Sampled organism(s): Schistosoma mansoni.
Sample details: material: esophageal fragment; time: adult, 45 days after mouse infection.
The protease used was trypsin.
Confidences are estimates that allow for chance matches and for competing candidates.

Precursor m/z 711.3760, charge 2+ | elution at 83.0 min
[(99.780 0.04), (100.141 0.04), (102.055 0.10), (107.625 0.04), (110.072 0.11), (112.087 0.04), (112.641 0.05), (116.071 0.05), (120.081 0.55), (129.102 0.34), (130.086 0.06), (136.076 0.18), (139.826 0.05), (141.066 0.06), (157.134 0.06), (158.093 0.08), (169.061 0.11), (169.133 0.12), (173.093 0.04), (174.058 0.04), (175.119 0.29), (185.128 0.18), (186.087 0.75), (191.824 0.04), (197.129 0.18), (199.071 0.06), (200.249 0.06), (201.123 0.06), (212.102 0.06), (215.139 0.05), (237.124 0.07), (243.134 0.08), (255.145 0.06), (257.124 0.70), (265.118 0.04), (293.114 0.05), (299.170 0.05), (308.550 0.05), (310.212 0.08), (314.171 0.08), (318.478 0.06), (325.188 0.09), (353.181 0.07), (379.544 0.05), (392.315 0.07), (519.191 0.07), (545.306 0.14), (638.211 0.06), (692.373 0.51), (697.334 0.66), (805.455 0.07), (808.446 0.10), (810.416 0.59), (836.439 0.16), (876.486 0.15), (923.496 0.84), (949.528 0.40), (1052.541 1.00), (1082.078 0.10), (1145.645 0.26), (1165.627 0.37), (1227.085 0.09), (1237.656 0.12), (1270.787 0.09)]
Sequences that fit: {"ANALEILYEVMR": 0.99}
Mass error: -0.7 ppm
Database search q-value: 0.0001
Marked peaks: 102.055 -> imm. E, 112.087 -> imm. R-NH3, 136.076 -> imm. Y, 157.134 -> int(AL-CO), 158.093 -> a2+, 169.061 -> b2-NH3+, 175.119 -> y1+, 185.128 -> int(AL), 186.087 -> b2+, 215.139 -> int(LE-CO), 243.134 -> int(LE), 257.124 -> b3+, 265.118 -> int(YE-CO), 293.114 -> int(YE), 299.170 -> int(NAL), 314.171 -> int(ALE), 353.181 -> b4-NH3+, 697.334 -> y5+, 810.416 -> y6+, 923.496 -> y7+, 1052.541 -> y8+, 1165.627 -> y9+
Likely also present: IFNHPNILPVLAIFTATPR, 3+, precursor 712.08. Ions: 545.306 -> y5+, 692.373 -> y6+, 805.455 -> y7+, 836.439 -> b7+, 949.528 -> b8+, 1145.645 -> b10+